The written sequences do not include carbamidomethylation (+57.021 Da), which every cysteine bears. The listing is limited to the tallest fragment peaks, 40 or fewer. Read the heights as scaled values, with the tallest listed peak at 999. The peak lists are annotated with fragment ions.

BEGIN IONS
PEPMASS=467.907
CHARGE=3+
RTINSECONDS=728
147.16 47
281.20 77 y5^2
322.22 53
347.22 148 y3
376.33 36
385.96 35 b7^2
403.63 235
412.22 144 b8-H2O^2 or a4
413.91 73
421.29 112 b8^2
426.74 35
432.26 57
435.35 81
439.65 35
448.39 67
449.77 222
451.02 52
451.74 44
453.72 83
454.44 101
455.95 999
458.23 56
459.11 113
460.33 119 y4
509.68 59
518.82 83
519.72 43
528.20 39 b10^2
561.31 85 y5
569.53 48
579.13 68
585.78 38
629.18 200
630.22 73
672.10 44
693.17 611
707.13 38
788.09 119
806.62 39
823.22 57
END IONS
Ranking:
1. EGRPSENATLTAR (90%)
Mods: none
Molecular formula: C56H96N20O22
Theoretical neutral mass: 1400.7008 Da
Explained intensity: 16%
Bond coverage: 4 of 12
Source protein: Polyribonucleotide nucleotidyltransferase (pnp, A0A2T5IRH4)
Protein positions: 80-92
Order not shown by the fragments: E1-N7, T11-R13

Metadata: Species sampled: Trichococcus patagoniensis. The study examines cold adaptation in the psychrotolerant bacterium Trichococcus patagoniensis, which grows best at 30 °C but can grow below 0 °C and produces exopolysaccharide in the cold. Proteomes of cells grown at 0 °C and 30 °C were compared in quadruplicate cultures. Each sample was split into 4 gel slices, and the exopolysaccharide was characterised. The sample: strain: DSM 18806T; material: cells; treatment: growth at 30 °C; extract: French press lysate, in-gel tryptic digest; fraction: gel slice b. The protease used was trypsin. Run on LTQ Orbitrap, fragmented with CID. Expect fragment mass errors of up to 0.5 m/z.